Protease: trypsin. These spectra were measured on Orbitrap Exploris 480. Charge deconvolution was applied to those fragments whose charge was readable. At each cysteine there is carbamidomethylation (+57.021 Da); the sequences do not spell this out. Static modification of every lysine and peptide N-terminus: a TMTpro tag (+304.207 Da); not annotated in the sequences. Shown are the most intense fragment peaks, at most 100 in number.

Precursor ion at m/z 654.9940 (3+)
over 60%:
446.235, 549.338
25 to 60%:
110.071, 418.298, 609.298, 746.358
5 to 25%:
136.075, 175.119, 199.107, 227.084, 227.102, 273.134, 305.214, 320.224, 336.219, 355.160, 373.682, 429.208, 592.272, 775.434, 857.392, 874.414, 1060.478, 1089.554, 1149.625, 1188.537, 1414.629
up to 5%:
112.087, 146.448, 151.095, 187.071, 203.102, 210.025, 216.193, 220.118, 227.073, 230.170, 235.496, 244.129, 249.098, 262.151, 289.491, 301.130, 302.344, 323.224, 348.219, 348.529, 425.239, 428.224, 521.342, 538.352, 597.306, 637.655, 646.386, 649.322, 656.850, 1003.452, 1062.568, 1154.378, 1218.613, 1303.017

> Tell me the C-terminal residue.
Arginine, i.e. R.

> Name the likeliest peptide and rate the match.
- LMPEQGEQHYPSSR	0.99

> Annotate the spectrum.
110.071 (imm. H), 112.087 (imm. R-17), 136.075 (imm. Y), 175.119 (y1), 187.071 (int. GE), 199.107 (int. PE-28), 227.102 (int. PE), 262.151 (y2), 273.134 (int. HY-28), 301.130 (int. HY), 305.214 (tag ion), 355.160 (int. PEQ), 373.682 (y6^2), 418.298 (b1), 428.224 (y4-18), 429.208 (y4-17), 446.235 (y4), 521.342 (a2), 549.338 (b2), 592.272 (y5-17), 609.298 (y5), 646.386 (b3), 649.322 (precursor-17^3), 746.358 (y6), 775.434 (b4), 857.392 (y7-17), 874.414 (y7), 1003.452 (y8), 1060.478 (y9), 1089.554 (b7), 1188.537 (y10), 1414.629 (y12)

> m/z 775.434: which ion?
m/z 775.434 is b4: the first 4 residues (LMPE), charge 1+.

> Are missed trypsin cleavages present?
Zero.